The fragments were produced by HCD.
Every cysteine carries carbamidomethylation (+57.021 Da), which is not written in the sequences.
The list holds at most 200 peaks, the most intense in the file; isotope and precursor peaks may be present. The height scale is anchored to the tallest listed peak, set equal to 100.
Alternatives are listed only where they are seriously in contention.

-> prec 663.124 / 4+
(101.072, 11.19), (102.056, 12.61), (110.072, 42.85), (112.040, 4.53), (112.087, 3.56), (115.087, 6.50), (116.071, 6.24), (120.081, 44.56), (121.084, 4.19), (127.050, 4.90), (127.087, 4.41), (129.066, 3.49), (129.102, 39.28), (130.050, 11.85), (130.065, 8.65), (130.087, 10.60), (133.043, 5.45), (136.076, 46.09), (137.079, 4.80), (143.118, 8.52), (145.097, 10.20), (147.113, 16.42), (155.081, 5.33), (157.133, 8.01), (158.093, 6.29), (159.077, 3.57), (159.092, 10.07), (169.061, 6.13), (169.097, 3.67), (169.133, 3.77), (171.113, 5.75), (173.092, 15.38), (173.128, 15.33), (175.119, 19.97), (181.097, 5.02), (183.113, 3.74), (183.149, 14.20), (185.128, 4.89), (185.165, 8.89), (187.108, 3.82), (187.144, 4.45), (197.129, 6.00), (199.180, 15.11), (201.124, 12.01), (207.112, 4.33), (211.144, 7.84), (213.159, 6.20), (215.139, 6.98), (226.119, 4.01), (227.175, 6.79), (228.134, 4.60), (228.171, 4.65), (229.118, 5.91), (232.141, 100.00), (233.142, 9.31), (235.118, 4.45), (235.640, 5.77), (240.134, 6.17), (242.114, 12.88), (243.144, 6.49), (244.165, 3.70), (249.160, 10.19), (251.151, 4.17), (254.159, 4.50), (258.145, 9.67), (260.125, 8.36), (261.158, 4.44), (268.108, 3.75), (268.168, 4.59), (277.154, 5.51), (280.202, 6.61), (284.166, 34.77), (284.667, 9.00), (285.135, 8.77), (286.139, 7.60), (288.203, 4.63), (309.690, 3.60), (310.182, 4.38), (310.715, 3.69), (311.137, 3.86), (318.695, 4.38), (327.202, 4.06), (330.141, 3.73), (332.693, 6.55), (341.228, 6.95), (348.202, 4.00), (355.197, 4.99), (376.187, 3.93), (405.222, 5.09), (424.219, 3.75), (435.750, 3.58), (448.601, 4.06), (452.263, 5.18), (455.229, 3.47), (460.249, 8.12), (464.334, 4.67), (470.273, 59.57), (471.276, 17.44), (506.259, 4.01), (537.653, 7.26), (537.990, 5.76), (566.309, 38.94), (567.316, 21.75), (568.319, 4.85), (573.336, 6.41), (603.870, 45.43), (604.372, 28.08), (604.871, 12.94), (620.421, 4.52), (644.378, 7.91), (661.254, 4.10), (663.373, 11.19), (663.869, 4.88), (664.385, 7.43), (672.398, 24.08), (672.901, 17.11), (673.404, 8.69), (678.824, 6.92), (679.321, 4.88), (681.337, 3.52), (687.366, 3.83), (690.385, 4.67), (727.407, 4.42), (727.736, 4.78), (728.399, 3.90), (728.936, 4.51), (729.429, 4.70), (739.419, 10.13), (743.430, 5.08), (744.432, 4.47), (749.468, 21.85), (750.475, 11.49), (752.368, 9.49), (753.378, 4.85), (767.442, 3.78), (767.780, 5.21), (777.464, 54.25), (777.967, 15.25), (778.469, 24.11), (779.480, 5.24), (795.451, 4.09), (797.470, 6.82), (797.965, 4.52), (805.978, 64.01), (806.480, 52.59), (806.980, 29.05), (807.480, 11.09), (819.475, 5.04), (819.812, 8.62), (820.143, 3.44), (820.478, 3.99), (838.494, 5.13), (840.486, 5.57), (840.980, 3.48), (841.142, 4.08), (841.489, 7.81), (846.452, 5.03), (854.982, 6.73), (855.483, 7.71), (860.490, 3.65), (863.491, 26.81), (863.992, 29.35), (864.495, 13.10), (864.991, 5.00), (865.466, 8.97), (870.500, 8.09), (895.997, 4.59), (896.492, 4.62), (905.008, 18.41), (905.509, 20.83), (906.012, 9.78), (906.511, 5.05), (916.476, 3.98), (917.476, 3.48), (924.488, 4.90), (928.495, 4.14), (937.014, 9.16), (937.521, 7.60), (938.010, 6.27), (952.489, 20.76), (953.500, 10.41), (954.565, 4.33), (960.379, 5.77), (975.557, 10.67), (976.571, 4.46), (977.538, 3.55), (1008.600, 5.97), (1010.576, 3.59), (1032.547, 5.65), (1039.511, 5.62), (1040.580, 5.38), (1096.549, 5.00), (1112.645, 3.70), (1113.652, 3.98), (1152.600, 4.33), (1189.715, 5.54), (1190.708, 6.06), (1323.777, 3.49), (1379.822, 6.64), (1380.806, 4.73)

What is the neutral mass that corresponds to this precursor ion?
First m/z − 1.00728, then × 4: 2648.467 Da.

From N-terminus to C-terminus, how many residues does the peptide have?
A total of 24 residues.

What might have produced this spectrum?
1) EGIRPQIMNGPLHPRPLVALLDGR, 99%

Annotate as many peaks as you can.
m/z 101.072: Imm-Q
m/z 102.056: a1
m/z 110.072: Imm-H
m/z 112.087: Imm-R-NH3
m/z 158.093: y1-NH3
m/z 159.077: a2
m/z 169.061: b2-H2O
m/z 175.119: y1
m/z 232.141: y2
m/z 233.142: y2+i
m/z 268.168: internal GPL
m/z 277.154: b5^2
m/z 286.139: internal LDG
m/z 330.141: y3-NH3
m/z 348.202: internal PLH
m/z 405.222: internal GPLH
m/z 448.601: y12^3
m/z 460.249: y4
m/z 537.653: y15^3
m/z 537.990: y15^3+i
m/z 566.309: b15^3
m/z 573.336: y5
m/z 603.870: y11^2
m/z 604.372: y11^2+i
m/z 604.871: y11^2+2i
m/z 644.378: y6
m/z 672.398: y12^2
m/z 672.901: y12^2+i
m/z 673.404: y12^2+2i
m/z 728.936: y13^2
m/z 743.430: y7
m/z 744.432: y7+i
m/z 777.464: y14^2
m/z 777.967: y14^2+i
m/z 778.469: y14^2+2i
m/z 797.470: y15-NH3^2
m/z 797.965: y15-NH3^2+i
m/z 805.978: y15^2
m/z 806.480: y15^2+i
m/z 806.980: y15^2+2i
m/z 807.480: y15^2+3i
m/z 1040.580: y19-NH3^2
m/z 1096.549: b10
m/z 1189.715: y11-NH3
m/z 1190.708: y11-NH3+i

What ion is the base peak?
For m/z 232.141, the assignment is y2: the last 2 residues (GR), charge 1+.

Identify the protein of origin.
C-terminal-binding protein 2 (CTBP2, P56545), residues 19 to 42.

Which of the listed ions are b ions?
b5, b10 and b15.